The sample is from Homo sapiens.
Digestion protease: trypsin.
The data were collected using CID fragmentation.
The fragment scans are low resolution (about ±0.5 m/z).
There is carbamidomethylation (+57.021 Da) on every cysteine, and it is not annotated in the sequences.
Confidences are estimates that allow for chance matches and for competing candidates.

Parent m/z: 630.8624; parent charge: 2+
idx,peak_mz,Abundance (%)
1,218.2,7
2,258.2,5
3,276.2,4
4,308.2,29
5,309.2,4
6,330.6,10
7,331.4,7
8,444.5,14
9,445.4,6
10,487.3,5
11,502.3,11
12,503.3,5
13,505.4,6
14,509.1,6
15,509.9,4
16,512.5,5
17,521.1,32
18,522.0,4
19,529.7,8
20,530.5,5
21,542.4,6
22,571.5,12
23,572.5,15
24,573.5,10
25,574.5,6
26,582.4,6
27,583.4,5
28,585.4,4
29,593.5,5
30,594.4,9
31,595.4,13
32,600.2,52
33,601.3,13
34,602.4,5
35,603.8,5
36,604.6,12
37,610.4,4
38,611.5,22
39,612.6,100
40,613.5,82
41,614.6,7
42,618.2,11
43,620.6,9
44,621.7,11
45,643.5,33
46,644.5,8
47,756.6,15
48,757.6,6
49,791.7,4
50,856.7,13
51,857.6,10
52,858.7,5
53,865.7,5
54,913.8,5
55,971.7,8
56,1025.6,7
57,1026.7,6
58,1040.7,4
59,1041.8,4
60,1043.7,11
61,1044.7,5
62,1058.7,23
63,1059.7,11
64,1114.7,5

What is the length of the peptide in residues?
A total of 12 residues.

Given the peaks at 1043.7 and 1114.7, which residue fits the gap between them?
The two peaks differ by 71.0; this matches alanine (A), residue mass 71.0.

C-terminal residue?
K, that is, lysine.

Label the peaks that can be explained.
- y2, 218.2
- y3, 331.4
- y4, 444.5
- y5, 572.5
- y6, 643.5
- y7, 756.6
- y8, 857.6
- y9, 971.7
- y10, 1058.7
- b5, 505.4
- b10, 1043.7
- b11, 1114.7
- y10-H2O, 1040.7
- y10-H2O 2+, 521.1
- y11-H2O 2+, 571.5
- b5-H2O, 487.3
- b10-H2O, 1025.6
- precursor-H2O 2+, 621.7
- y6 isotope, 644.5
- y7 isotope, 757.6
- y8 isotope, 858.7
- b10 isotope, 1044.7
- y10 isotope, 1059.7

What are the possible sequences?
TTSNTLAQLLAK 0.99